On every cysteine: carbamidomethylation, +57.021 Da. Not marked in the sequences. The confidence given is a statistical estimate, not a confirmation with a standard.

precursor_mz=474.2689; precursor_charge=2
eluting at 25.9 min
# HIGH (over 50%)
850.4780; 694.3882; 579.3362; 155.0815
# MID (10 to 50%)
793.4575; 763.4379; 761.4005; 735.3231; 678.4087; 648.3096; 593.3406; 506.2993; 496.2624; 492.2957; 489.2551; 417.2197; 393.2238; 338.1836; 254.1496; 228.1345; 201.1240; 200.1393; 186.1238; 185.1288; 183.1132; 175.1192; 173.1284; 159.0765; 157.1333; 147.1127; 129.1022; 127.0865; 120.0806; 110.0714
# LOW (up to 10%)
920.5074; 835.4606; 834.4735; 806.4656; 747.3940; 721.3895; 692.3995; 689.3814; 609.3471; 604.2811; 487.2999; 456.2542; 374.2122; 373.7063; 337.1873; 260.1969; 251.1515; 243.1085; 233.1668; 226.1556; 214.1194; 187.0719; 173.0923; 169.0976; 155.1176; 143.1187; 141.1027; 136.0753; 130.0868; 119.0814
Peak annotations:
y1 175.1192
y3 393.2238
y4 492.2957
y5 593.3406
y6 694.3882
y7 793.4575
y8 850.4780
b2 155.0815
b3 254.1496
b4-H2O 337.1873
a2 127.0865
a3 226.1556
VT-CO internal 173.1284
VT-H2O internal 183.1132
VT internal 201.1240
immonium F 120.0806
First choice: PGVTTVFAR, probability 99%
Modified residues: none | Matched intensity: 48% | Backbone bonds with an ion: 7 of 8 | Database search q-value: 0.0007 | Order taken from the database: F7-A8

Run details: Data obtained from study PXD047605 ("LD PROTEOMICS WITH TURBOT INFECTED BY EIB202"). Sample organism: Scophthalmus maximus. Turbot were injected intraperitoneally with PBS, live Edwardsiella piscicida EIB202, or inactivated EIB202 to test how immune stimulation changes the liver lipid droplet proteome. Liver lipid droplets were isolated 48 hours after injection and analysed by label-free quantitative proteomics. Sample conditions: material: liver lipid droplets; time: 48 hours post-injection; treatment: PBS injection (control). enzyme=trypsin. The spectra come from Q Exactive HF, and fragmentation was by HCD.